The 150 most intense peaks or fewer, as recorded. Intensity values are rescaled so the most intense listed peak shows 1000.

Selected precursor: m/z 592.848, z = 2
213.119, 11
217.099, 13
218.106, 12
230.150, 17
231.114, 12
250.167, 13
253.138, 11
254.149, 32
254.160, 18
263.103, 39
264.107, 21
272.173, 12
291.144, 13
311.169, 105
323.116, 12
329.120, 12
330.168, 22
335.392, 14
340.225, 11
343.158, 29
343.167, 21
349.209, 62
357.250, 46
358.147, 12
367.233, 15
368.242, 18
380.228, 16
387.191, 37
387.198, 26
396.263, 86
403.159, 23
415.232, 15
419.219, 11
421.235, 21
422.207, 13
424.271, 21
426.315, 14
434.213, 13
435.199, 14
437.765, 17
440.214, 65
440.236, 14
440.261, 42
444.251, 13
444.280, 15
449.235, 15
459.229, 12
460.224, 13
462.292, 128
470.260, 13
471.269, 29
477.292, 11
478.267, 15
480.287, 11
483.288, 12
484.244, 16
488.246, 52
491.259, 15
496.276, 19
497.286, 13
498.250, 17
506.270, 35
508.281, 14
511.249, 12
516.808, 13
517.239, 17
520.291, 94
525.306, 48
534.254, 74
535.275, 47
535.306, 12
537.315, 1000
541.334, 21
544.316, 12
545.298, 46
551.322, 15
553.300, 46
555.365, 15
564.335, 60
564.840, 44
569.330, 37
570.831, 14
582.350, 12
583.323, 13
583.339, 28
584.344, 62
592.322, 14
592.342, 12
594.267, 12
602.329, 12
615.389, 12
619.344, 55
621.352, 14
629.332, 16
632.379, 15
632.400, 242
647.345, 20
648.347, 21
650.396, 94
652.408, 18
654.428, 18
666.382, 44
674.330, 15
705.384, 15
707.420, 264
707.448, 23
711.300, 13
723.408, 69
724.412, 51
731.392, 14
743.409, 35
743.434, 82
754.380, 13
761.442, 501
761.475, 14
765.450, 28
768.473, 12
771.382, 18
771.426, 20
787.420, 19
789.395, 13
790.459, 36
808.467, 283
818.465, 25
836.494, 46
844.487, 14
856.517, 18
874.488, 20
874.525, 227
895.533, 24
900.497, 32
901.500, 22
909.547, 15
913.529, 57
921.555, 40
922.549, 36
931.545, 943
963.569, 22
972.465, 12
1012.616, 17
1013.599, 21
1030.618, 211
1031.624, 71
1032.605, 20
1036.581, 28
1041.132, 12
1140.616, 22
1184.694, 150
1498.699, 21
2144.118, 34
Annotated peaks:
mz,ion
349.209,y3
462.292,y4
632.400,y6
761.442,y7
874.525,y8
437.765,y8(2+)
931.545,y9
1030.618,y10
564.335,y11(2+)
254.149,b3
311.169,b4
553.300,b6
723.408,b8
836.494,b9
230.150,y2-H2O
444.280,y4-H2O
743.434,y7-H2O
856.517,y8-H2O
913.529,y9-H2O
1012.616,y10-H2O
1013.599,y10-NH3
705.384,b8-H2O
525.306,a6
584.344,prec-NH3(2+)
1184.694,prec
367.233,internal-PVGI
496.276,internal-PVGIE
564.840,y11(2+)+i
724.412,b8+i
1031.624,y10+i
Possible identities: {"GPVGIEGLLTTK": 0.99}
Chemical formula: C53H93N13O17
Theoretical neutral mass: 1183.6812 Da
Intensity explained: 45%
Observed mass: 1183.681 Da
Order taken from the database: G7-L8, T10-K12

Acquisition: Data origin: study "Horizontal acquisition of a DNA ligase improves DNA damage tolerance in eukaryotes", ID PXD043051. Sample: Adineta vaga. Sample details: material: whole animal soluble protein extract. The proteins underwent trypsin digestion. MS/MS acquired on timsTOF Pro.